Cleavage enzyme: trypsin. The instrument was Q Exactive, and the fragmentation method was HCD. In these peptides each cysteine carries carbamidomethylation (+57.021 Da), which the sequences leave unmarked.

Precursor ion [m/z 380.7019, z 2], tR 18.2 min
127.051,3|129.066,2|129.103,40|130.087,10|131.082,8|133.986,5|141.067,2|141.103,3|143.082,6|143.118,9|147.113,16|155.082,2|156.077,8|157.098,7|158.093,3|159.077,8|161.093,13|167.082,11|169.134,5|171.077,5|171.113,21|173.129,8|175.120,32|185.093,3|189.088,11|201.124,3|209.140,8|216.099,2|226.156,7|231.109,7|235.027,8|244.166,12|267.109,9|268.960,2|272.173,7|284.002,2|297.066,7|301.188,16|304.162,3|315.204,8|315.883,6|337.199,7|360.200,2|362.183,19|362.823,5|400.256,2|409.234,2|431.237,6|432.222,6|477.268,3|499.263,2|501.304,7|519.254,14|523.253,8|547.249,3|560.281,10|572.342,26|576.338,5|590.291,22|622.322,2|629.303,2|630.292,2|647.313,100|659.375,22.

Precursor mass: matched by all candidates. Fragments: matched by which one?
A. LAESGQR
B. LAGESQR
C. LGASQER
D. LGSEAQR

C
Series b and y, matched ions: 3 for A, 3 for B, 7 for C and 4 for D.

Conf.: confident, 99%
Peaks accounted for: 143.12 [a2] | 158.09 [y1-NH3] | 171.11 [b2] | 175.12 [y1] | 216.10 [internal GAS] | 304.16 [y2] | 432.22 [y3] | 519.25 [y4] | 590.29 [y5] | 629.30 [y6-H2O] | 630.29 [y6-NH3] | 647.31 [y6]